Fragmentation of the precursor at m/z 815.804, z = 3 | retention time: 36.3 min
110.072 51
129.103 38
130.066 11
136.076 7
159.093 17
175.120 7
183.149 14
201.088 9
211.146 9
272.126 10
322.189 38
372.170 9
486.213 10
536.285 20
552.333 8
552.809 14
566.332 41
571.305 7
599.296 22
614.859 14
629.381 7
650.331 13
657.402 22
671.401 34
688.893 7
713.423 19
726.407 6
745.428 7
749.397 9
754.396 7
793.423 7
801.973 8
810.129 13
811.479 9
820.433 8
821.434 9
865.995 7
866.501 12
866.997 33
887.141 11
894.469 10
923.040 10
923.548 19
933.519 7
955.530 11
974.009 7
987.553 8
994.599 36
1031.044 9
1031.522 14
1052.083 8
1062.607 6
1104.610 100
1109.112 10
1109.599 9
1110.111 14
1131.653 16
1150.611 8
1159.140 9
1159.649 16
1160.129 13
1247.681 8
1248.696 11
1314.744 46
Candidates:
- KTQELIPLAHPIPLTSVAVDFR, probability 99%
Modified residues: none | Molecular formula: C113H185N29O31 | Matched intensity: 54% | Bond coverage: 10 of 21
Annotated peaks: y1 175.120, y2 322.189, y4 536.285, y7 793.423, y8 894.469, y10 1104.610, y10++ 552.809, y12 1314.744, y13++ 726.407, y16++ 866.997, b6 713.423, b9 994.599, b10 1131.653, b10++ 566.332, b11++ 614.859, b12++ 671.401, b20++ 1062.607, precursor-NH3+++ 810.129, int IP-CO 183.149, int IP 211.146, int PLAHPI 629.381, imm(H) 110.072

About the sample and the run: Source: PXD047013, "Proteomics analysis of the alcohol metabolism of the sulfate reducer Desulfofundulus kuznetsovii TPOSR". This sample is of Desulfofundulus sp. TPOSR origin. Experimental condition: strain: TPOSR (DSM 110707); genome: GCF_011393055.1; material: cells; treatment: lactate (20 mM) as electron donor; time: mid-exponential phase. The proteins underwent trypsin digestion. These are HCD spectra acquired on Orbitrap Exploris 480.